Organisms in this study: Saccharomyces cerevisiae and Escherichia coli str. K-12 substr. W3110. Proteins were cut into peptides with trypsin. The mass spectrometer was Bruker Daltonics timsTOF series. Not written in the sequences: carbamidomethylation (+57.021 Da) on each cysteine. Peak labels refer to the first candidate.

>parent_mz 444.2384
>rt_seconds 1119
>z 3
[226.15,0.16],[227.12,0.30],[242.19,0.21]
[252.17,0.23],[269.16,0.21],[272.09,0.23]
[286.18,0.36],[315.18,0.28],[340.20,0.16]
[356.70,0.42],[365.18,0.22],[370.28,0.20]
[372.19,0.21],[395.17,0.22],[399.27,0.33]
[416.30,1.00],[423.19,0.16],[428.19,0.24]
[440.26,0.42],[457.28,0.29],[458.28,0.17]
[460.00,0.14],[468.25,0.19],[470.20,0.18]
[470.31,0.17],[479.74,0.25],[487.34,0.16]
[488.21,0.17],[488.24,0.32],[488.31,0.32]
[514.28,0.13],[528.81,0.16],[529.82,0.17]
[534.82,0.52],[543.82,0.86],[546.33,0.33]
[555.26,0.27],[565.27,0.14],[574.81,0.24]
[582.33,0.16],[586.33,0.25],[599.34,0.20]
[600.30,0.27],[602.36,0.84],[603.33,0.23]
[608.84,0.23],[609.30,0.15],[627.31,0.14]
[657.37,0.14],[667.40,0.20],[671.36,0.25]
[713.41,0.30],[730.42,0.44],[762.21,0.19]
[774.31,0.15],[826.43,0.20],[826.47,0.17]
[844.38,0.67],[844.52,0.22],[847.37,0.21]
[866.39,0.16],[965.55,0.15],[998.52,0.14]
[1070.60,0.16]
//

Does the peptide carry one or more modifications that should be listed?
No, none.

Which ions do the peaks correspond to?
242.19 (int. LK); 286.18 (y2-NH3); 356.70 (y6-H2O++); 365.18 (b6++); 399.27 (y3-NH3); 416.30 (y3); 470.20 (b4-H2O); 470.31 (y4-NH3); 487.34 (y4); 488.21 (b4); 534.82 (y9-H2O++); 543.82 (y9++); 599.34 (y10-H2O++); 602.36 (y5); 730.42 (y6); 826.47 (y7-NH3); 844.38 (b7)

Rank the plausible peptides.
DESRLQDALKR
Estimated confidence: 99%